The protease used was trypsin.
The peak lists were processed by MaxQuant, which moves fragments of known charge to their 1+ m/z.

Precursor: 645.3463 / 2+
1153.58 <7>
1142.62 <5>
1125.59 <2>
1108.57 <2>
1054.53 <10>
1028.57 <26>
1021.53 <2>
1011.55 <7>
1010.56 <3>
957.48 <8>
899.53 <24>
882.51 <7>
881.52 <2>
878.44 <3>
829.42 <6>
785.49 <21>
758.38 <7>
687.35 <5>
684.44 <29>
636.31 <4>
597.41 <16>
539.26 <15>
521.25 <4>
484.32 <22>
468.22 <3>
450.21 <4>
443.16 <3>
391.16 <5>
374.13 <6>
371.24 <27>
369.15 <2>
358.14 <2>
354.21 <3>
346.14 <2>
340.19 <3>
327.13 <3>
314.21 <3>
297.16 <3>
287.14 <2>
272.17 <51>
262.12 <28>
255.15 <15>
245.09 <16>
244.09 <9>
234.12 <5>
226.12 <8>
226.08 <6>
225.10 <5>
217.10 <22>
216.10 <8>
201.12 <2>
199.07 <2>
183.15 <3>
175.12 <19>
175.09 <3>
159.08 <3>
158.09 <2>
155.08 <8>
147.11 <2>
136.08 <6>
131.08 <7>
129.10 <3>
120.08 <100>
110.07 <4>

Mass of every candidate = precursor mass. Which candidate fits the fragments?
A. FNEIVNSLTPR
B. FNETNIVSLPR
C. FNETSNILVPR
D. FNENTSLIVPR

The answer is D. Matched ions (b and y): 7 for A, 8 for B, 10 for C and 12 for D.

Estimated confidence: 99%
Fragment ions: immonium F 120.08, y1-NH3 158.09, y1 175.12, int. SL 201.12, int. NT 216.10, int. NE-H2O 226.08, a2 234.12, int. NE 244.09, b2-NH3 245.09, y2-NH3 255.15, b2 262.12, y2 272.17, int. SLI 314.21, y3-NH3 354.21, int. NEN 358.14, y3 371.24, b3-NH3 374.13, b3 391.16, y4 484.32, y5 597.41, y6 684.44, y7 785.49, y8-H2O 881.52, y8-NH3 882.51, y8 899.53, y9-H2O 1010.56, y9-NH3 1011.55, y9 1028.57, y10-NH3 1125.59, y10 1142.62